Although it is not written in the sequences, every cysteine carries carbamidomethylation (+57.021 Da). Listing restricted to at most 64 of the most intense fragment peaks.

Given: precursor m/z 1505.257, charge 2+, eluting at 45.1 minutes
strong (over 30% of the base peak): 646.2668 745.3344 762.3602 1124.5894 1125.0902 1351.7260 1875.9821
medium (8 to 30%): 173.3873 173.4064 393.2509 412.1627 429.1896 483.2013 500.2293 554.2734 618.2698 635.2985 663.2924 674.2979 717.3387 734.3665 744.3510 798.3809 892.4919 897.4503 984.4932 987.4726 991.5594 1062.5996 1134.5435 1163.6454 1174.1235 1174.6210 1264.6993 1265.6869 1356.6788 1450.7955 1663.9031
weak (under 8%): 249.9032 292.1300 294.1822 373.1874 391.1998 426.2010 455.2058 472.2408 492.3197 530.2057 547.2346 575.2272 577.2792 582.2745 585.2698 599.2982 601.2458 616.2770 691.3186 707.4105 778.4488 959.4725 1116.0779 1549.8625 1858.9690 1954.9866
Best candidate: ANWGAYVPGAFPDNVVSTTAVNANTVVFK [almost certain, 99%]
Modified residues: none
Molecular formula: C138H205N35O41
Explained intensity: 79%
Backbone bonds with an ion: 20 of 28
Organism: Ferrimicrobium acidiphilum
Neutral mass: 3008.499 Da
What each peak is:
mz,ion
294.1822,y2
393.2509,y3
492.3197,y4
707.4105,y6
778.4488,y7
892.4919,y8
991.5594,y9
1062.5996,y10
1163.6454,y11
1264.6993,y12
1351.7260,y13
1450.7955,y14
1549.8625,y15
1663.9031,y16
1875.9821,y18
1124.5894,y22++
1174.1235,y23++
429.1896,b4
500.2293,b5
663.2924,b6
762.3602,b7
987.4726,b10
1134.5435,b11
1858.9690,y18-NH3
1116.0779,y22-NH3++
412.1627,b4-NH3
483.2013,b5-NH3
646.2668,b6-NH3
744.3510,b7-H2O
745.3344,b7-NH3
635.2985,a6
734.3665,a7
959.4725,a10
292.1300,internal GAY
373.1874,internal PGAF
391.1998,internal GAYV
426.2010,internal PDNV
585.2698,internal PGAFPD
1125.0902,y22++ isotope
1174.6210,y23++ isotope

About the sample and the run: The sample material stems from Ferrimicrobium acidiphilum DSM 19497. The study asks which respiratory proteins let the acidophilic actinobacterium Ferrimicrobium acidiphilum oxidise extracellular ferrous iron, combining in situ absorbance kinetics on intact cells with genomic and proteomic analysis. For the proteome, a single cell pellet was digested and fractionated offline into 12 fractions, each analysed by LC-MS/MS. Recorded for this sample: run type: fraction series; strain: DSM 19497; material: cells; fraction: basic reverse phase fraction 03. Peptides were produced with trypsin as the protease. Note that the data were acquired on Orbitrap Fusion with HCD fragmentation.